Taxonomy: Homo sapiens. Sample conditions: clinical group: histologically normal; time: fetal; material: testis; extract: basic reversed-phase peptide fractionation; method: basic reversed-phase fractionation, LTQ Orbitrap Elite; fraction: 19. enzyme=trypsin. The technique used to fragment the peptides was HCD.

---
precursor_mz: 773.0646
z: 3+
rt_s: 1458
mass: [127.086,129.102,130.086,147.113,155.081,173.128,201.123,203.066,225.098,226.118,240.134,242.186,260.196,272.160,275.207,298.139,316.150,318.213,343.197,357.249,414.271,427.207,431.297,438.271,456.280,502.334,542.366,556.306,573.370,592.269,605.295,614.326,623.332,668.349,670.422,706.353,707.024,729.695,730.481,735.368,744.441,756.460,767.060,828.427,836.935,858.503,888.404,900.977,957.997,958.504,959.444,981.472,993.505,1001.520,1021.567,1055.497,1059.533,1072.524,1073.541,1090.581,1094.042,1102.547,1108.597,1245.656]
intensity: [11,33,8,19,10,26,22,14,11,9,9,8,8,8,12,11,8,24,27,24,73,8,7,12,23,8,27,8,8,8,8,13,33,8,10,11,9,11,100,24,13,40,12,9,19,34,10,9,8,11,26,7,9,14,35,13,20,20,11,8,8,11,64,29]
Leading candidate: LSDSNKENALHSYSTQKGPLK [99%]
PTMs: none; Chemical formula: C99H161N29O35; Calculated monoisotopic mass: 2316.1710 Da; Error: +0.4 ppm; Explained intensity: 65%; Backbone bonds with an ion: 18 of 20; Species: Homo sapiens
Peak assignments: 147.113 y1, 260.196 y2, 357.249 y3, 414.271 y4, 542.366 y5, 670.422 y6, 858.503 y8, 1021.567 y9, 1108.597 y10, 1245.656 y11, 623.332 y11++, 836.935 y15++, 900.977 y16++, 957.997 y17++, 1001.520 y18++, 706.353 y19+++, 1102.547 y20++, 735.368 y20+++, 201.123 b2, 316.150 b3, 888.404 b8, 959.444 b9, 1072.524 b10, 605.295 b11++, 129.102 y1-H2O, 130.086 y1-NH3, 242.186 y2-H2O, 1090.581 y10-H2O, 614.326 y11-H2O++, 828.427 y15-NH3++, 1094.042 y20-NH3++, 298.139 b3-H2O, 1055.497 b10-NH3, 173.128 a2, 767.060 precursor-H2O+++, 127.086 internal GP-CO, 155.081 internal GP, 203.066 internal SD, 225.098 internal HS, 958.504 y17++ M+1